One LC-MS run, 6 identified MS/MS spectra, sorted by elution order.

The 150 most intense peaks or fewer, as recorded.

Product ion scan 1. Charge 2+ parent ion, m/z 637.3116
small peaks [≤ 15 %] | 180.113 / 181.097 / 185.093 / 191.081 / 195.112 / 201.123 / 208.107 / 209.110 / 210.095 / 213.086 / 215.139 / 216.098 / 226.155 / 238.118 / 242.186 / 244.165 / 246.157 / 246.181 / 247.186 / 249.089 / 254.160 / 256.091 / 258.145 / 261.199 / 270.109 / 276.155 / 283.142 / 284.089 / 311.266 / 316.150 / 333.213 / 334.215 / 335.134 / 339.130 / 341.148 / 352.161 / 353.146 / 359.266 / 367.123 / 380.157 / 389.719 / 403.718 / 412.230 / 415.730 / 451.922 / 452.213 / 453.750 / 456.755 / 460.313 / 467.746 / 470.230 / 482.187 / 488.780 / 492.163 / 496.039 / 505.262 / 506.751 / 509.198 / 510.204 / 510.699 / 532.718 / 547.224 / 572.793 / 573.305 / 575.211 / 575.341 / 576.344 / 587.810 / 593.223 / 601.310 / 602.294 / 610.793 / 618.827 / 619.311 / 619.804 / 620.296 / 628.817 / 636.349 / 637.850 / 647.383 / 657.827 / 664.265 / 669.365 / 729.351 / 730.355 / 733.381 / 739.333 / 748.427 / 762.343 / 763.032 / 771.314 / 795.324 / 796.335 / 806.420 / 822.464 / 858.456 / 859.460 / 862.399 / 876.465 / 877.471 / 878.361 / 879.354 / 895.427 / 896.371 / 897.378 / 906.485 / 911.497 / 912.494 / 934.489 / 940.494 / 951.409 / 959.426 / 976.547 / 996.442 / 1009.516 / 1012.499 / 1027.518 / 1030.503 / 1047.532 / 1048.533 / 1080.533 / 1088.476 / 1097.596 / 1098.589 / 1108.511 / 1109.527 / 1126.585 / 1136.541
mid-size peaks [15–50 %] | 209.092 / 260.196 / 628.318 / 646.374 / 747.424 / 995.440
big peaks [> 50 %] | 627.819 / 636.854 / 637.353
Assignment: QPGNETADTVLK at M+1 (confidence 0.85)
Source protein: Prefoldin subunit 3 (VBP1, P61758)
Fragment annotation: 201.123 -> int. TV, 208.107 -> b2-18, 209.092 -> b2-17, 209.110 -> b2-18 isotope, 210.095 -> b2-17 isotope, 242.186 -> y2-18, 260.196 -> y2, 261.199 -> y2 isotope, 283.142 -> b3, 316.150 -> int. DTV, 359.266 -> y3, 380.157 -> b4-17, 460.313 -> y4, 509.198 -> b5-17, 510.204 -> b5-17 isotope, 572.793 -> y11^2+, 575.341 -> y5, 576.344 -> y5 isotope, 627.819 -> precursor-18^2+, 628.318 -> precursor-18^2+ isotope, 628.817 -> precursor-18^2+ 2nd isotope, 646.374 -> y6, 647.383 -> y6 isotope, 747.424 -> y7, 748.427 -> y7 isotope, 795.324 -> b8-18, 858.456 -> y8-18, 859.460 -> y8-18 isotope, 876.465 -> y8, 877.471 -> y8 isotope, 896.371 -> b9-18, 897.378 -> b9-18 isotope, 995.440 -> b10-18, 996.442 -> b10-18 isotope, 1030.503 -> y10-17, 1047.532 -> y10, 1048.533 -> y10 isotope, 1108.511 -> b11-18, 1109.527 -> b11-17, 1126.585 -> y11-18

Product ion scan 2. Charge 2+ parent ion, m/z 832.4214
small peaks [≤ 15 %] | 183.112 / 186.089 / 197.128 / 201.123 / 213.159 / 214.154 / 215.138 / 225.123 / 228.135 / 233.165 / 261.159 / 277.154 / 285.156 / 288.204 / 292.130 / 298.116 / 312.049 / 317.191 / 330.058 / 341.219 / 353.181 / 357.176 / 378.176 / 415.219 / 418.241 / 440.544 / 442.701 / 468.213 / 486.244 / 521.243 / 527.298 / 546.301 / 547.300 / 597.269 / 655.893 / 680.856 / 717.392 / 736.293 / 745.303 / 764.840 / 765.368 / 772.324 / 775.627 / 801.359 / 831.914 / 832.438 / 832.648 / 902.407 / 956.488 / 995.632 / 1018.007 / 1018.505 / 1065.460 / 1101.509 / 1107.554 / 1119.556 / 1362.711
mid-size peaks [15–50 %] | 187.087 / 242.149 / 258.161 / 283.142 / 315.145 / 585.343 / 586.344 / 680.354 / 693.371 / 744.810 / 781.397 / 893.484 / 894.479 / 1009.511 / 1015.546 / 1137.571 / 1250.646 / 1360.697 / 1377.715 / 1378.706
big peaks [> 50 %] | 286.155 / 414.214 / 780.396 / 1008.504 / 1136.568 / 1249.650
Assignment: VWQLQDLSFQTAAR at M+1 (confidence 0.90)
Source protein: UDP-glucose:glycoprotein glucosyltransferase 1 (UGGT1, Q9NYU2)
Fragment annotation: 183.112 -> int. LS-18, 201.123 -> int. LS, 214.154 -> int. QL-28, 242.149 -> int. QL, 258.161 -> a2, 286.155 -> b2, 315.145 -> int. WQ, 317.191 -> y3, 357.176 -> int. LQD, 414.214 -> b3, 415.219 -> b3 isotope, 418.241 -> y4, 527.298 -> b4, 546.301 -> y5, 547.300 -> y5 isotope, 680.354 -> y12-18^2+, 680.856 -> y12-18^2+ isotope, 693.371 -> y6, 780.396 -> y7, 781.397 -> y7 isotope, 893.484 -> y8, 1008.504 -> y9, 1009.511 -> y9 isotope, 1119.556 -> y10-17, 1136.568 -> y10, 1137.571 -> y10 isotope, 1249.650 -> y11, 1250.646 -> y11 isotope, 1360.697 -> y12-17, 1377.715 -> y12

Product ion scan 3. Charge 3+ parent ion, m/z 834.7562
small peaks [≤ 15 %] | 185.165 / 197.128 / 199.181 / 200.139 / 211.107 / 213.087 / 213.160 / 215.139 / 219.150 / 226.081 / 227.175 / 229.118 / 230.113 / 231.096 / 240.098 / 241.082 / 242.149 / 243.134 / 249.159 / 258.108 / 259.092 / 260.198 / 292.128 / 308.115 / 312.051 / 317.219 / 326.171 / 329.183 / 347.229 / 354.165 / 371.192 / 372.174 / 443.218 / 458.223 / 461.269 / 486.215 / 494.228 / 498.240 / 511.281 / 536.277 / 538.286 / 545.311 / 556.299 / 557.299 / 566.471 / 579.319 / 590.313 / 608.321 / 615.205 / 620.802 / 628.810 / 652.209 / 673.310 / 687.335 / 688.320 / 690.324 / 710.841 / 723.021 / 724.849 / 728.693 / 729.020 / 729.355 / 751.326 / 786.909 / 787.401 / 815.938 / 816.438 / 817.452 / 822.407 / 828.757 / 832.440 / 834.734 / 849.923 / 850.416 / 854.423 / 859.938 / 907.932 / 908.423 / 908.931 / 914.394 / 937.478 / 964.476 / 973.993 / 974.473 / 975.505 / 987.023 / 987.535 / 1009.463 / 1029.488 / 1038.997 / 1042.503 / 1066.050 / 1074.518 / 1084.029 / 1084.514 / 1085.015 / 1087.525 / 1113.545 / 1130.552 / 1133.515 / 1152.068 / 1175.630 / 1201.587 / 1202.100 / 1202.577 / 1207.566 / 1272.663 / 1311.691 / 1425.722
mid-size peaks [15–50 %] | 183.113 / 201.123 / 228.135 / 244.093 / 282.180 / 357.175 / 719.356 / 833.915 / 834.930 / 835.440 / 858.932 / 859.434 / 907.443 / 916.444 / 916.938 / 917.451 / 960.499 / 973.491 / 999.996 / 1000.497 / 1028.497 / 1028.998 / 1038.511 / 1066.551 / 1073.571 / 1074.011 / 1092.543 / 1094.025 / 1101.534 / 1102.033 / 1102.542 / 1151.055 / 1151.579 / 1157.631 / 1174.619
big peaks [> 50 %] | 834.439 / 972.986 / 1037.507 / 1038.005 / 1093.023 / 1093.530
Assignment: VTVQELDGSFNHTLQIEENSLK at M+1 (confidence 0.90)
Source protein: Transcription initiation factor TFIID subunit 2 (TAF2, Q6P1X5)
Fragment annotation: 183.113 -> b2-18, 197.128 -> int. TL-18, 200.139 -> int. VQ-28, 201.123 -> b2, 215.139 -> int. TL, 226.081 -> int. EN-18, 228.135 -> int. VQ, 229.118 -> int. LD, 230.113 -> int. QE-28, 231.096 -> int. EE-28, 240.098 -> int. QE-18, 241.082 -> int. EE-18, 242.149 -> int. LQ, 243.134 -> int. EL, 244.093 -> int. EN, 258.108 -> int. QE, 259.092 -> int. EE, 260.198 -> y2, 282.180 -> b3-18, 292.128 -> int. GSF, 329.183 -> int. TVQ, 347.229 -> y3, 354.165 -> int. IEE-18, 357.175 -> int. VQE, 371.192 -> int. QEL, 372.174 -> int. IEE, 458.223 -> int. TVQE, 461.269 -> y4, 486.215 -> int. QELD, 590.313 -> y5, 719.356 -> y6, 786.909 -> y13^2+, 828.757 -> precursor-17^3+, 832.440 -> y7, 849.923 -> y15-18^2+, 858.932 -> y15^2+, 859.434 -> y15^2+ isotope, 859.938 -> y15^2+ 2nd isotope, 907.443 -> y16-18^2+, 907.932 -> y16-17^2+, 916.444 -> y16^2+, 916.938 -> y16^2+ isotope, 960.499 -> y8, 964.476 -> y17-17^2+, 972.986 -> y17^2+, 973.491 -> y17^2+ isotope, 973.993 -> y17^2+ 2nd isotope, 1028.497 -> y18-18^2+, 1028.998 -> y18-18^2+ isotope, 1037.507 -> y18^2+, 1038.005 -> y18^2+ isotope, 1038.511 -> y18^2+ 2nd isotope, 1073.571 -> y9, 1092.543 -> y19-18^2+, 1093.023 -> y19-17^2+, 1093.530 -> y19-17^2+ isotope, 1094.025 -> y19-17^2+ 2nd isotope, 1101.534 -> y19^2+, 1102.033 -> y19^2+ isotope, 1102.542 -> y19^2+ 2nd isotope, 1151.055 -> y20^2+, 1174.619 -> y10, 1175.630 -> y10 isotope, 1201.587 -> y21^2+, 1311.691 -> y11, 1425.722 -> y12

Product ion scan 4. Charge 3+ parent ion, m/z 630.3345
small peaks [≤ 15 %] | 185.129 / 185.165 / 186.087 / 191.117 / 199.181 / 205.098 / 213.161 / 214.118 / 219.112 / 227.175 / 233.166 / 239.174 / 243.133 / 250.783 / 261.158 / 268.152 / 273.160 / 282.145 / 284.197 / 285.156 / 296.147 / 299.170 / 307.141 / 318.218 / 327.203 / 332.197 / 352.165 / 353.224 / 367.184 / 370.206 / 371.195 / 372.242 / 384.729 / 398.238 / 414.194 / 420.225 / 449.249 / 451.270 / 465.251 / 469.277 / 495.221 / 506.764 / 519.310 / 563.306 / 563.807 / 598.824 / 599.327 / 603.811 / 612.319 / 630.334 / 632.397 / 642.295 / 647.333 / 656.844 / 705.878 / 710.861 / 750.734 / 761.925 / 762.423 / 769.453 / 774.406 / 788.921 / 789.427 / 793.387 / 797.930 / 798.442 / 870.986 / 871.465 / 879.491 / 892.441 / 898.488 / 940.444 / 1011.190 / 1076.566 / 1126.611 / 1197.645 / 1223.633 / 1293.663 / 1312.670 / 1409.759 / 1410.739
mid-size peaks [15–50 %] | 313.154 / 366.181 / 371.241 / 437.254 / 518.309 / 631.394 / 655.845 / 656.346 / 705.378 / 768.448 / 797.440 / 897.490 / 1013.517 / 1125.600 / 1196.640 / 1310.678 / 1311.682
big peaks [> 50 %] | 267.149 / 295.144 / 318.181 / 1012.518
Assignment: FFALVNALDEHLFPVR at M+1 (confidence 0.90)
Source protein: Dedicator of cytokinesis protein 7 (DOCK7, Q96N67)
Fragment annotation: 185.129 -> int. AL, 185.165 -> int. LV-28, 186.087 -> int. NA, 191.117 -> int. FA-28, 213.161 -> int. LV, 214.118 -> int. VN, 219.112 -> int. FA, 233.166 -> int. LF-28, 261.158 -> int. LF, 267.149 -> a2, 268.152 -> a2 isotope, 284.197 -> int. ALV, 285.156 -> int. VNA, 295.144 -> b2, 296.147 -> b2 isotope, 299.170 -> int. NAL, 327.203 -> int. LVN, 332.197 -> int. FAL, 366.181 -> b3, 367.184 -> b3 isotope, 371.241 -> y3, 372.242 -> y3 isotope, 384.729 -> y6^2+, 398.238 -> int. ALVN, 449.249 -> y7^2+, 495.221 -> int. LDEH, 506.764 -> y8^2+, 518.309 -> y4, 519.310 -> y4 isotope, 563.306 -> y9^2+, 563.807 -> y9^2+ isotope, 598.824 -> y10^2+, 599.327 -> y10^2+ isotope, 647.333 -> y11-17^2+, 655.845 -> y11^2+, 656.346 -> y11^2+ isotope, 656.844 -> y11^2+ 2nd isotope, 705.378 -> y12^2+, 705.878 -> y12^2+ isotope, 761.925 -> y13^2+, 762.423 -> y13^2+ isotope, 768.448 -> y6, 769.453 -> y6 isotope, 788.921 -> y14-17^2+, 789.427 -> y14-17^2+ isotope, 797.440 -> y14^2+, 870.986 -> y15^2+, 879.491 -> y7-18, 897.490 -> y7, 898.488 -> y7 isotope, 1012.518 -> y8, 1013.517 -> y8 isotope, 1125.600 -> y9, 1126.611 -> y9 isotope, 1196.640 -> y10, 1197.645 -> y10 isotope, 1293.663 -> y11-17, 1310.678 -> y11, 1311.682 -> y11 isotope, 1409.759 -> y12

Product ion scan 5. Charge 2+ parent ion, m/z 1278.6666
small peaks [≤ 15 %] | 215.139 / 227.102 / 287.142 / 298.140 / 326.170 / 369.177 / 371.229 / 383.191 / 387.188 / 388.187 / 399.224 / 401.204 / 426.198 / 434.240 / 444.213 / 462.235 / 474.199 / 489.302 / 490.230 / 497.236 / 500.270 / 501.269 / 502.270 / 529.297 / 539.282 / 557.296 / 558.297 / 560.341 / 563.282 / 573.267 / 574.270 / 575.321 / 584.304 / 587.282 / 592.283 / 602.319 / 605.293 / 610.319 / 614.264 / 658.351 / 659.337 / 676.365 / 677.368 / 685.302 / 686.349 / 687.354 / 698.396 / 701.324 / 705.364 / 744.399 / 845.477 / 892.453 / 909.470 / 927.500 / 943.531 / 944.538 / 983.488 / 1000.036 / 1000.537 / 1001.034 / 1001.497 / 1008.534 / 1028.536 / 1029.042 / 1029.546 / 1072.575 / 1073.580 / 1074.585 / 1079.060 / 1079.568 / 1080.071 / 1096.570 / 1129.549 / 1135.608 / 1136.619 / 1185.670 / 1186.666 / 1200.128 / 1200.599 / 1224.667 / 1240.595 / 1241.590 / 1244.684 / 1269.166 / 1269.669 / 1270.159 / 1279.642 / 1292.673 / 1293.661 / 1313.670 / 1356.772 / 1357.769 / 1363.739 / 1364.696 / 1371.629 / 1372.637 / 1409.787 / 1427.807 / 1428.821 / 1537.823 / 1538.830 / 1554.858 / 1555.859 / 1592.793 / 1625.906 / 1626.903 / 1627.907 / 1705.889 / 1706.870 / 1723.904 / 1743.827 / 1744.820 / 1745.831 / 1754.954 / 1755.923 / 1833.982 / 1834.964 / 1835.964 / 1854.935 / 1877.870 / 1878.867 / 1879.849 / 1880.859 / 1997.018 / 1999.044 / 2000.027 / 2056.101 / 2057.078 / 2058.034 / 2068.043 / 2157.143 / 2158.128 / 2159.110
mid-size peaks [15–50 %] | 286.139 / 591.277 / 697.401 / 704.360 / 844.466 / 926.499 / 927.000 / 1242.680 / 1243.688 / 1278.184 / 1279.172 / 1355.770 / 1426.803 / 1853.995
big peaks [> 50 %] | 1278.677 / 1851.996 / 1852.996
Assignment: GVEITGFPEAQALGLEVFHAGTALK at M+1 (confidence 0.90)
Source protein: Trifunctional purine biosynthetic protein adenosine-3 (GART, P22102)
Fragment annotation: 215.139 -> int. IT, 227.102 -> int. PE, 286.139 -> b3, 287.142 -> b3 isotope, 298.140 -> int. PEA, 371.229 -> a4, 399.224 -> b4, 401.204 -> int. EITG, 426.198 -> int. PEAQ, 489.302 -> y5, 497.236 -> int. PEAQA, 500.270 -> b5, 501.269 -> b5 isotope, 502.270 -> b5 2nd isotope, 529.297 -> a6, 539.282 -> b6-18, 557.296 -> b6, 558.297 -> b6 isotope, 560.341 -> y6, 610.319 -> int. PEAQAL, 676.365 -> a7, 677.368 -> a7 isotope, 686.349 -> b7-18, 687.354 -> b7-18 isotope, 697.401 -> y7, 704.360 -> b7, 705.364 -> b7 isotope, 844.466 -> y8, 926.499 -> y18^2+, 927.000 -> y18^2+ isotope, 927.500 -> y18^2+ 2nd isotope, 943.531 -> y9, 944.538 -> y9 isotope, 983.488 -> b10-18, 1000.036 -> y19^2+, 1000.537 -> y19^2+ isotope, 1001.034 -> y19^2+ 2nd isotope, 1001.497 -> b10, 1028.536 -> y20^2+, 1029.042 -> y20^2+ isotope, 1029.546 -> y20^2+ 2nd isotope, 1072.575 -> y10, 1073.580 -> y10 isotope, 1074.585 -> y10 2nd isotope, 1079.060 -> y21^2+, 1079.568 -> y21^2+ isotope, 1080.071 -> y21^2+ 2nd isotope, 1129.549 -> b11, 1135.608 -> y22^2+, 1185.670 -> y11, 1186.666 -> y11 isotope, 1200.128 -> y23^2+, 1200.599 -> b12, 1224.667 -> y12-18, 1242.680 -> y12, 1243.688 -> y12 isotope, 1244.684 -> y12 2nd isotope, 1269.166 -> precursor-18^2+, 1269.669 -> precursor-17^2+, 1278.184 -> precursor^2+, 1278.677 -> precursor^2+ isotope, 1279.172 -> precursor^2+ 2nd isotope, 1313.670 -> b13, 1355.770 -> y13, 1356.772 -> y13 isotope, 1357.769 -> y13 2nd isotope, 1409.787 -> y14-17, 1426.803 -> y14, 1427.807 -> y14 isotope, 1428.821 -> y14 2nd isotope, 1537.823 -> y15-17, 1538.830 -> y15-17 isotope, 1554.858 -> y15, 1555.859 -> y15 isotope, 1625.906 -> y16, 1626.903 -> y16 isotope, 1627.907 -> y16 2nd isotope, 1754.954 -> y17, 1833.982 -> y18-18, 1851.996 -> y18, 1852.996 -> y18 isotope, 1853.995 -> y18 2nd isotope, 1999.044 -> y19, 2056.101 -> y20, 2157.143 -> y21, 2158.128 -> y21 isotope

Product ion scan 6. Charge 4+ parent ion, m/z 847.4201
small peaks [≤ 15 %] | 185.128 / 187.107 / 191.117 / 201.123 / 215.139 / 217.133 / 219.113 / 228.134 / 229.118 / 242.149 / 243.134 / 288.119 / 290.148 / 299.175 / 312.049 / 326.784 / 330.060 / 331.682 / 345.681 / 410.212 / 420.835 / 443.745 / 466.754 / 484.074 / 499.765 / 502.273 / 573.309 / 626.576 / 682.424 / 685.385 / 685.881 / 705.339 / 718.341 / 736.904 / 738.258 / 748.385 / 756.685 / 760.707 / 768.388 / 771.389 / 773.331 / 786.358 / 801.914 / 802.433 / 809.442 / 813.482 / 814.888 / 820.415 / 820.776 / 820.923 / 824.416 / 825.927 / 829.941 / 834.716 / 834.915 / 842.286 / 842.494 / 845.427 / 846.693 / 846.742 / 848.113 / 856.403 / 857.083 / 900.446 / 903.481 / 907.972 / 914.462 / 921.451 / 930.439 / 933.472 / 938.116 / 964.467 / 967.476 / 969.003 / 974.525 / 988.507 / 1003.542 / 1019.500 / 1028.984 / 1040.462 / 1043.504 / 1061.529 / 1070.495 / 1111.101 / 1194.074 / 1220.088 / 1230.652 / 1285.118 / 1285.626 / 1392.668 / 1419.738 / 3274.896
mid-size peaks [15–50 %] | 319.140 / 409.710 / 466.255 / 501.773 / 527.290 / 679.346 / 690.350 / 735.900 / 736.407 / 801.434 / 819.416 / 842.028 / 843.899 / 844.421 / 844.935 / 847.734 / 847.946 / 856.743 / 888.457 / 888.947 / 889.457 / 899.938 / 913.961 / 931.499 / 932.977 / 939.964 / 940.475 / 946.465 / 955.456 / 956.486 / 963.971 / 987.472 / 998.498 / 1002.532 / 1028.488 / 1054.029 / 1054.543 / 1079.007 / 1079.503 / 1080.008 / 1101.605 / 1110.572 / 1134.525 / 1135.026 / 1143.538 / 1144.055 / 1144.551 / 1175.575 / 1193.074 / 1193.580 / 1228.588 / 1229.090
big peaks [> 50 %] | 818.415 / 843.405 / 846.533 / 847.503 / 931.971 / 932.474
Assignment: RLEAGYQIAVETEQIGQEMLENLSHDREK (confidence 0.99)
Source protein: Vesicle transport through interaction with t-SNAREs homolog 1A (VTI1A, Q96AJ9)
Fragment annotation: 185.128 -> int. IA, 191.117 -> b3-18^2+, 201.123 -> int. LS, 215.139 -> int. LE-28, 228.134 -> int. NL, 229.118 -> int. VE, 242.149 -> int. QI, 243.134 -> int. LE, 345.681 -> b6^2+, 409.710 -> b7^2+, 410.212 -> b7^2+ isotope, 466.255 -> b8^2+, 466.754 -> b8^2+ isotope, 501.773 -> b9^2+, 502.273 -> b9^2+ isotope, 527.290 -> b5, 690.350 -> b6, 814.888 -> y13^2+, 818.415 -> b7, 819.416 -> b7 isotope, 820.415 -> b7 2nd isotope, 843.405 -> y14^2+, 843.899 -> y14^2+ isotope, 899.938 -> y15^2+, 900.446 -> y15^2+ isotope, 931.499 -> b8, 955.456 -> y16-17^2+, 963.971 -> y16^2+, 964.467 -> y16^2+ isotope, 998.498 -> y8, 1002.532 -> b9, 1003.542 -> b9 isotope, 1019.500 -> y17-18^2+, 1028.488 -> y17^2+, 1028.984 -> y17^2+ isotope, 1070.495 -> y18-17^2+, 1079.007 -> y18^2+, 1079.503 -> y18^2+ isotope, 1080.008 -> y18^2+ 2nd isotope, 1101.605 -> b10, 1134.525 -> y19-18^2+, 1135.026 -> y19-18^2+ isotope, 1143.538 -> y19^2+, 1193.074 -> y20^2+, 1193.580 -> y20^2+ isotope, 1194.074 -> y20^2+ 2nd isotope, 1220.088 -> y21-17^2+, 1228.588 -> y21^2+, 1229.090 -> y21^2+ isotope, 1230.652 -> b11, 1285.118 -> y22^2+, 1285.626 -> y22^2+ isotope

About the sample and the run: Sample from Homo sapiens. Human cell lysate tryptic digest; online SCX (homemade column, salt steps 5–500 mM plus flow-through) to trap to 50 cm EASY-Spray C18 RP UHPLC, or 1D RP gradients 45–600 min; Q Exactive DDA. Recorded for this sample: material: cell lysate tryptic digest; method: 1D RP UHPLC-MS/MS, 600 min gradient. Digestion was done with trypsin. Which fragmentation method? HCD.